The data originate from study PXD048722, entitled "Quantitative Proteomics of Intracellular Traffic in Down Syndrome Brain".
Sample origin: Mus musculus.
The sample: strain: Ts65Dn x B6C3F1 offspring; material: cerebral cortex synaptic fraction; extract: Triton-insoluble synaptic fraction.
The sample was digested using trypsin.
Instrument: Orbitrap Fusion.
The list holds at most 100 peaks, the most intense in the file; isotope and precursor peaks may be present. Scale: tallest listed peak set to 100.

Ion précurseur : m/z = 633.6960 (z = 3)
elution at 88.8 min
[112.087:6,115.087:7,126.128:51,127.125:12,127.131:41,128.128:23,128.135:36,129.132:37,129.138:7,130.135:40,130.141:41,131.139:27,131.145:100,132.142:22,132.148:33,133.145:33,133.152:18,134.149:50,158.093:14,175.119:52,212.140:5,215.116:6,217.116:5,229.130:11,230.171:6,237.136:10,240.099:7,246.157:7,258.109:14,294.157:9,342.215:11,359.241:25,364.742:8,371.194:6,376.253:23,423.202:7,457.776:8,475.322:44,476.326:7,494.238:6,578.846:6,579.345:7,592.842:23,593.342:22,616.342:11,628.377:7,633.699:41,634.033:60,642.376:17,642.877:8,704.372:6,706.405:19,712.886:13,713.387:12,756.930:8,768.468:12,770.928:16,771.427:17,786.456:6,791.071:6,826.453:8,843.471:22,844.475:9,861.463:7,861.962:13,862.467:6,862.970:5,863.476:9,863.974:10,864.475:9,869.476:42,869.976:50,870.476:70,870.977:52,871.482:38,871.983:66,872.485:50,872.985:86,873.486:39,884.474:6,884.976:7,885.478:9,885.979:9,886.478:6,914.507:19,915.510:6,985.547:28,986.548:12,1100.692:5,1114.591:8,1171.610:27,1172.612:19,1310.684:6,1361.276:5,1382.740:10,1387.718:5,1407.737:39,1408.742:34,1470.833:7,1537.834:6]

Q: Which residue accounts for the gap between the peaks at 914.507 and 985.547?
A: gap=71.040; residue=alanine (A); residue mass=71.037

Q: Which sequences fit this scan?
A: [+304.2071]-AVPRGEAAGAVQELAR (0.99)

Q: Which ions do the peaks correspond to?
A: 175.119: y1, 246.157: y2, 359.241: y3, 616.342: y5, 786.456: y7, 843.471: y8, 914.507: y9, 985.547: y10, 1114.591: y11, 1171.610: y12, 712.886: y14 2+, 376.253: b1, 475.322: b2, 364.742: b4 2+, 457.776: b6 2+, 592.842: b10 2+, 642.376: b11 2+, 706.405: b12 2+, 770.928: b13 2+, 158.093: y1-NH3, 229.130: y2-NH3, 342.215: y3-NH3, 826.453: y8-NH3, 1310.684: y13-NH3, 1407.737: y14-NH3, 704.372: y14-NH3 2+, 768.468: b5-NH3, 633.699: precursor 3+, 240.099: internal-QE-H2O, 258.109: internal-QE, 371.194: internal-QEL, 112.087: Imm-R-NH3, 126.128: reporter ion, 127.125: reporter ion, 127.131: reporter ion, 128.128: reporter ion, 128.135: reporter ion, 129.132: reporter ion, 129.138: reporter ion, 130.135: reporter ion, 130.141: reporter ion, 131.139: reporter ion, 131.145: reporter ion, 132.142: reporter ion, 132.148: reporter ion, 133.145: reporter ion, 133.152: reporter ion, 134.149: reporter ion, 476.326: b2 13C, 593.342: b10 2+ 13C, 634.033: precursor 3+ 13C, 642.877: b11 2+ 13C, 713.387: y14 2+ 13C, 771.427: b13 2+ 13C, 844.475: y8 13C, 915.510: y9 13C, 986.548: y10 13C, 1172.612: y12 13C, 1408.742: y14-NH3 13C

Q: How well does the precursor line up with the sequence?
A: Using the theoretical m/z of 633.6959, one obtains an error of +0.2 ppm.

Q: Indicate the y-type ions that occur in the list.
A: y1, y2, y3, y5, y7, y8, y9, y10, y11, y12 and y14.

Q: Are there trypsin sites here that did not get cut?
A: Missed cleavage count: 1; located after R4.